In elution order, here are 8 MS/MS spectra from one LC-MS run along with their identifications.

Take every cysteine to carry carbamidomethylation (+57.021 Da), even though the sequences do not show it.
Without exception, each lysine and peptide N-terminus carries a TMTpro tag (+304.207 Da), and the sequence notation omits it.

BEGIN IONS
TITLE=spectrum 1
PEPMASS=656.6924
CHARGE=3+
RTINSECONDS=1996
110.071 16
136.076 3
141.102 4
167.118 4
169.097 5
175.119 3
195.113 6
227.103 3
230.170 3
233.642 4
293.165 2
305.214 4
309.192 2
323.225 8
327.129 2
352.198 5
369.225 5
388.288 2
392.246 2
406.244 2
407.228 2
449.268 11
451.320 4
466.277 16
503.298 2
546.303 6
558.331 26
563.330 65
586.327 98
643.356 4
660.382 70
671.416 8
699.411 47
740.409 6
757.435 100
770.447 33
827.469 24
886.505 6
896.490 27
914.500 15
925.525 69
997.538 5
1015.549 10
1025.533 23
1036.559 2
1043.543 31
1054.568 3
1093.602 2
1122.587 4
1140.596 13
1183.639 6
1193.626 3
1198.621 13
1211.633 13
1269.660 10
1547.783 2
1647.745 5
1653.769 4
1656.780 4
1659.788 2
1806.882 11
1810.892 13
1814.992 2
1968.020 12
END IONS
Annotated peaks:
imm. H 110.07
internal PA-CO 141.10
internal PP-CO 167.12
internal PA 169.10
y1 175.12
internal PP 195.11
internal EP 227.10
y4 2+ 233.64
intact tag 305.21
y3-NH3 352.20
y3 369.23
b1 392.25
b2 449.27
y4 466.28
y5-NH3 546.30
a3 558.33
y5 563.33
b3 586.33
y6-NH3 643.36
y6 660.38
a4 671.42
b4 699.41
y7-NH3 740.41
y7 757.44
b5 770.45
b6 827.47
a7 886.51
b7-H2O 896.49
b7 914.50
y9 925.53
a8 1015.55
b8-H2O 1025.53
y10-H2O 1036.56
b8 1043.54
y10 1054.57
b9-H2O 1122.59
b9 1140.60
a10 1183.64
b10-H2O 1193.63
y12 1198.62
b10 1211.63
y13 1269.66
Sequences that fit:
- SGHLAGSEPAPPPPPPR 99%
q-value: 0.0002
Protein: Catenin delta 2 (Ctnnd2, F1M787)

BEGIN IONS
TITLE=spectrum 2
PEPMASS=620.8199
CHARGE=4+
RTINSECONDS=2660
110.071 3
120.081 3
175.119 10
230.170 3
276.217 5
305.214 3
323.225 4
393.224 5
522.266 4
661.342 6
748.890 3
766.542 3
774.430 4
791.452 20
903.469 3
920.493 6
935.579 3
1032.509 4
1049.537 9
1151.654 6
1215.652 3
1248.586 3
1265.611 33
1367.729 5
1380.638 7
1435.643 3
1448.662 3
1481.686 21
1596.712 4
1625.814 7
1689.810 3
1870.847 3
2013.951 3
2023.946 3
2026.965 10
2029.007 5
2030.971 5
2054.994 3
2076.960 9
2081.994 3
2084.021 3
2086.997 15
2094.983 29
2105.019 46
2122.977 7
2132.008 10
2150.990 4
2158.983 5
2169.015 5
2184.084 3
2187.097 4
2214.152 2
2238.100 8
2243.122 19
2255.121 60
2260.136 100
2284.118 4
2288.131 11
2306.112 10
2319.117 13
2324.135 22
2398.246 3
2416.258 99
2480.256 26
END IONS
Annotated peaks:
imm. F 120.08
y1 175.12
intact tag 305.21
y3 393.22
y4 522.27
y5-NH3 661.34
y6-NH3 774.43
y6 791.45
y7-NH3 903.47
y7 920.49
b3-CH4SO 935.58
y8-NH3 1032.51
y8 1049.54
b5-CH4SO 1151.65
b5 1215.65
y10-NH3 1248.59
y10 1265.61
b7-CH4SO 1367.73
y11 1380.64
y12 1481.69
y13 1596.71
b9-CH4SO 1625.81
b9 1689.81
y14 2029.01
b14-H2O 2288.13
parent 2480.26
Sequences that fit:
- M[Oxidation]KDTDSEEEIREAFR 99%
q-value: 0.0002

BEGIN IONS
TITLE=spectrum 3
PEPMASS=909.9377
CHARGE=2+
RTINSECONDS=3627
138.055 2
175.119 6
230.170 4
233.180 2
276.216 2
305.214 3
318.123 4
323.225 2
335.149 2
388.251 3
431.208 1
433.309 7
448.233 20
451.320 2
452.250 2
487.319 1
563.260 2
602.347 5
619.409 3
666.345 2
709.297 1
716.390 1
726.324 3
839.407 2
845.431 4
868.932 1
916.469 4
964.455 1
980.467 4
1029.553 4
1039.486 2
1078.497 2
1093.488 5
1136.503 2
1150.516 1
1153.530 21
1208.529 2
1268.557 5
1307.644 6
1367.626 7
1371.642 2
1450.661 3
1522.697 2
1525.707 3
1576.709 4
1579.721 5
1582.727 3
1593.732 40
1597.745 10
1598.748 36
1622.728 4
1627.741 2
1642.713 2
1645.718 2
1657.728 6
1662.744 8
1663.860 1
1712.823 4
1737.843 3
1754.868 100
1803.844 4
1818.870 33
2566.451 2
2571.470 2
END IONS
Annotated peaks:
y1 175.12
intact tag 305.21
y2-NH3 318.12
y2 335.15
y3-NH3 431.21
y3 448.23
b1 452.25
b2-CH4SO 487.32
y4 563.26
b3-CH4SO 602.35
b3 666.35
y5-NH3 709.30
b4-CH4SO 716.39
y5 726.32
y6 839.41
b5-CH4SO 845.43
b6-CH4SO 916.47
b6 980.47
b7-CH4SO 1029.55
y8 1039.49
y9-NH3 1136.50
y9 1153.53
y10 1268.56
b9-CH4SO 1307.64
y11 1367.63
b9 1371.64
b11-NH3 1627.74
parent 1818.87
Sequences that fit:
- M[Oxidation]VDNEAIYDICR 99%
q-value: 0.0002

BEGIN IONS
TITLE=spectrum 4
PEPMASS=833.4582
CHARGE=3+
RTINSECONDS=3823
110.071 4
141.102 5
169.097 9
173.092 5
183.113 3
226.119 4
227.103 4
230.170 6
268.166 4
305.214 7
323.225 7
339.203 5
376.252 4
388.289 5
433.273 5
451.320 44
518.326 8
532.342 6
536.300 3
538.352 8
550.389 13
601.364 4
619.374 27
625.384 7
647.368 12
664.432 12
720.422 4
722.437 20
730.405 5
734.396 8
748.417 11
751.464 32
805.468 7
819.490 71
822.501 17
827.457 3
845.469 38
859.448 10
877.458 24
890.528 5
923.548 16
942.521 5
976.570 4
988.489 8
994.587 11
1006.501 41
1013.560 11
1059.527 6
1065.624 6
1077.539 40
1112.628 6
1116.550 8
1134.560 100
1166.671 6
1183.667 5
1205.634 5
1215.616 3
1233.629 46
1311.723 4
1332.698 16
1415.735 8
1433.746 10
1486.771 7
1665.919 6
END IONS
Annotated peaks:
internal TA 173.09
intact tag 305.21
b1 433.27
y1 451.32
b2 532.34
y2 550.39
a3 619.37
b3 647.37
y3 664.43
a4 720.42
b4-H2O 730.41
b4 748.42
y4 751.46
y5-NH3 805.47
y5 822.50
parent-H2O 3+ 827.46
b5-H2O 859.45
b5 877.46
y6 923.55
y7-H2O 976.57
b6-H2O 988.49
y7 994.59
b6 1006.50
b7-H2O 1059.53
y8 1065.62
b7 1077.54
b8-H2O 1116.55
b8 1134.56
y9 1166.67
a9 1205.63
b9-H2O 1215.62
b9 1233.63
b10 1332.70
b11-H2O 1415.74
b11 1433.75
b12-H2O 1486.77
Sequences that fit:
- QVDTEEAGVVTAATASNVK 99%
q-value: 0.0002
Protein: PC4 and SFRS1-interacting protein (Psip1, Q812D1)

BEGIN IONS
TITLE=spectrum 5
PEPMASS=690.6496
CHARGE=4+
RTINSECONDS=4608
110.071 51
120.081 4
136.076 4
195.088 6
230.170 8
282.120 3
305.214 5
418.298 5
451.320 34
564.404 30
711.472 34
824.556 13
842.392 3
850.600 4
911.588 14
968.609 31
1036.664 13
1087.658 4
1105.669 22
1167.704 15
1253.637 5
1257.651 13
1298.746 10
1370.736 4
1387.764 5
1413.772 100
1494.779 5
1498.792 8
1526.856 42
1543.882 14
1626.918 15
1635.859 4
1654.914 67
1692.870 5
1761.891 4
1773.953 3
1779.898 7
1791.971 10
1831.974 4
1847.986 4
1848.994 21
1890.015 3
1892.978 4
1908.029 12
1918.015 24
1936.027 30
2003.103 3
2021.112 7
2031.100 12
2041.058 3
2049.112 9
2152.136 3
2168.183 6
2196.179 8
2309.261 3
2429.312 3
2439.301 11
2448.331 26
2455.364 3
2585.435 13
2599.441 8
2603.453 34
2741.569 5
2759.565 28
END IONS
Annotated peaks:
imm. H 110.07
imm. F 120.08
internal HG 195.09
internal HGS 282.12
intact tag 305.21
b1 418.30
y1 451.32
y2 564.40
y3 711.47
y4 824.56
b2 850.60
y5 911.59
y6 968.61
b4 1036.66
y7-H2O 1087.66
y7 1105.67
b5 1167.70
b6 1298.75
b7 1413.77
b8 1526.86
a9 1626.92
b9 1654.91
b10-H2O 1773.95
b10 1791.97
b11-NH3 1831.97
b11 1848.99
a12 1908.03
b12-H2O 1918.02
b12 1936.03
a13 2021.11
b13-H2O 2031.10
b13 2049.11
a14 2168.18
b14 2196.18
b15 2309.26
parent 2759.57
Sequences that fit:
- LKGEMMDLQHGSLFLK 99%
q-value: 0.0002

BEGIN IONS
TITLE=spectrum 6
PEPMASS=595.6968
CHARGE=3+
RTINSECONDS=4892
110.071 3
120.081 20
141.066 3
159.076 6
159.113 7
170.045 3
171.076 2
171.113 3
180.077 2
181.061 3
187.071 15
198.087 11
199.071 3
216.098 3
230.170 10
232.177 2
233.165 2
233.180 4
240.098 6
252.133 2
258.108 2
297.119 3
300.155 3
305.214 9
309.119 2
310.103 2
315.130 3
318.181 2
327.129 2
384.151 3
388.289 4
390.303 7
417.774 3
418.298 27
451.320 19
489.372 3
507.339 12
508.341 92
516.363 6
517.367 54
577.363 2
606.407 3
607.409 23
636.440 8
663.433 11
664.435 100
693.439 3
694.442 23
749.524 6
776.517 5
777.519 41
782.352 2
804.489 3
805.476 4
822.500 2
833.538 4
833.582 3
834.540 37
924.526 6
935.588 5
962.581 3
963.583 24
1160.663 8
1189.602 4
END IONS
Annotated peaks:
imm. F 120.08
internal GE-CO 159.08
internal LG 171.11
internal GE 187.07
internal QS-H2O 198.09
internal QS 216.10
internal EQ-H2O 240.10
internal EQ 258.11
internal GEQ-H2O 297.12
internal LGE 300.16
intact tag 305.21
internal GEQ 315.13
internal FLG 318.18
a1 390.30
b1 418.30
y1 451.32
a2 489.37
y2 508.34
b2 517.37
y3 607.41
a3 636.44
b3 664.44
y4 694.44
a4 749.52
b4 777.52
y5-H2O 804.49
y5-NH3 805.48
y5 822.50
b5 834.54
a6 935.59
b6 963.58
b8-H2O 1160.66
Sequences that fit:
- LVFLGEQSVGK 99%
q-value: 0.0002

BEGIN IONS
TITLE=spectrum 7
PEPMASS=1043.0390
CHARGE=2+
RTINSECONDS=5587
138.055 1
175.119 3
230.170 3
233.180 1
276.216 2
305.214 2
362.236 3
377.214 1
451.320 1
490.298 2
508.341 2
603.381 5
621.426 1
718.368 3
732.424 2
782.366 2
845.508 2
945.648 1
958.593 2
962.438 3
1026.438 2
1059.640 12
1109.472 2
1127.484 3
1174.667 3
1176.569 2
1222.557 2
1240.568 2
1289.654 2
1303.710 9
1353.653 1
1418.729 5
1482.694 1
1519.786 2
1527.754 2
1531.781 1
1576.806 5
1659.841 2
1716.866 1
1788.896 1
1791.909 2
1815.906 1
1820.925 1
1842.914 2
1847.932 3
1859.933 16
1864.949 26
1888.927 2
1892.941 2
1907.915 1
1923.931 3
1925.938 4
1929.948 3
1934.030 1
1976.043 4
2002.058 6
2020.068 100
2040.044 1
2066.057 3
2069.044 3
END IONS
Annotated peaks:
y1 175.12
intact tag 305.21
b1 362.24
y3 377.21
y4 490.30
y5 603.38
b5-CH4SO 718.37
y6 732.42
b5 782.37
y7 845.51
y8 958.59
b7-CH4SO 962.44
b7 1026.44
y9 1059.64
b8-H2O 1109.47
b8 1127.48
y10 1174.67
b9-CH4SO 1176.57
b9-H2O 1222.56
b9 1240.57
b10-CH4SO 1289.65
y11 1303.71
b10 1353.65
y12 1418.73
b11 1482.69
y13 1519.79
b12-CH4SO 1531.78
y14 1576.81
y15-CH4SO 1659.84
b14-H2O 1791.91
b15-H2O 1892.94
Sequences that fit:
- GM[Oxidation]GTDEDTLIEILTTR 99%
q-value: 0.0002
Protein: Annexin A3 (Anxa3, P14669)

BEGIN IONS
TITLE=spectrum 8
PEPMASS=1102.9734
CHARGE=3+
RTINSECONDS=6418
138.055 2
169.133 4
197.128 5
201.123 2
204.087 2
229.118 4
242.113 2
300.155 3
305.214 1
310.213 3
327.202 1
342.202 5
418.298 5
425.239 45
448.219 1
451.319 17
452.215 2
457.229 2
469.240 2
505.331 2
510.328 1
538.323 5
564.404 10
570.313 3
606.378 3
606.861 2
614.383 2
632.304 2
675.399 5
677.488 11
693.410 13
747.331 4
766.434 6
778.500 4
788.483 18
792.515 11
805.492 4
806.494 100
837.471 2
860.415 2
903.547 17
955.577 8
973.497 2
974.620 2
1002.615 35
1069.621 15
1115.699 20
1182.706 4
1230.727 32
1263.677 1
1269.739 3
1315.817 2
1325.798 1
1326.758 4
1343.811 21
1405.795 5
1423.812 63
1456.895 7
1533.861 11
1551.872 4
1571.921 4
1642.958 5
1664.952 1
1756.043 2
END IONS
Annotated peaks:
internal PV-CO 169.13
internal PV 197.13
internal SL 201.12
internal LD 229.12
internal PGS 242.11
internal IDA 300.16
intact tag 305.21
internal LPV 310.21
internal LDL 342.20
b1 418.30
internal PVLD 425.24
y1 451.32
internal DLID 457.23
internal PGSIN 469.24
b2 505.33
internal PVLDL 538.32
y2 564.40
b3 606.38
internal PGSINY 632.30
b4-H2O 675.40
y3 677.49
b4 693.41
a5 778.50
b5-H2O 788.48
y4 792.52
b5 806.49
b6 903.55
y5 955.58
a7 974.62
b7 1002.62
y6 1069.62
b8 1115.70
y7 1182.71
b9 1230.73
y8 1269.74
a10 1315.82
b10-H2O 1325.80
y9 1326.76
b10 1343.81
y10-H2O 1405.80
y10 1423.81
b11 1456.90
y11-H2O 1533.86
y11 1551.87
b12 1571.92
b13 1642.96
y12 1664.95
b14 1756.04
Sequences that fit:
- ISTSLPVLDLIDAIQPGSINYDLLK 99%
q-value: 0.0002

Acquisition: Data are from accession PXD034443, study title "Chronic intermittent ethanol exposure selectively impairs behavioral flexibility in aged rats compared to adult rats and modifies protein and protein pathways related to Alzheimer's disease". Biological source: Rattus norvegicus. The sample: material: hippocampus; time: young adult (8 weeks old at start); tmt mix: ethanol gavage and water gavage rats; fraction: 17. The digest was prepared with trypsin. The instrument was Q Exactive HF.